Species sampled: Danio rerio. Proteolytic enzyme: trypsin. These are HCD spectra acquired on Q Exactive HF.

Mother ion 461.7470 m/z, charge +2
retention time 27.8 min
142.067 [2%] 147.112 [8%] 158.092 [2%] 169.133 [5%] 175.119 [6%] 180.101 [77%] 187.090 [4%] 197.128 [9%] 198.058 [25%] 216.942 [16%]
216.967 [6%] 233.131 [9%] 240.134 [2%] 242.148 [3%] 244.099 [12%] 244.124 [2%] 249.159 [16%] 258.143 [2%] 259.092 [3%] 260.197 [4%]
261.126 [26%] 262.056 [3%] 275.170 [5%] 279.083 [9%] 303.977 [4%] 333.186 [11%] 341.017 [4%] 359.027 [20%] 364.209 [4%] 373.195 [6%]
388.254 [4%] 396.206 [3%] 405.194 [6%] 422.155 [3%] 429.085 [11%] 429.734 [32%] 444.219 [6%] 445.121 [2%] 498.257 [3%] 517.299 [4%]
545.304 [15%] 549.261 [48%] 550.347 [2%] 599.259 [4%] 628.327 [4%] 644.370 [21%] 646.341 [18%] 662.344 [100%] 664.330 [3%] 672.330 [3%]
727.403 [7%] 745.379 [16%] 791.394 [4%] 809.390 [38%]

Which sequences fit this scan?
IYEEIQK
Match confidence: very high, 99%
Next best: none close

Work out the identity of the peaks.
  809.390 y6
  646.341 y5
  249.159 a2
  147.112 y1
  275.170 y2
  388.254 y3
  791.394 y6-H2O
  628.327 y5-H2O
  517.299 y4
  396.206 y6-H2O^2
  258.143 y2-NH3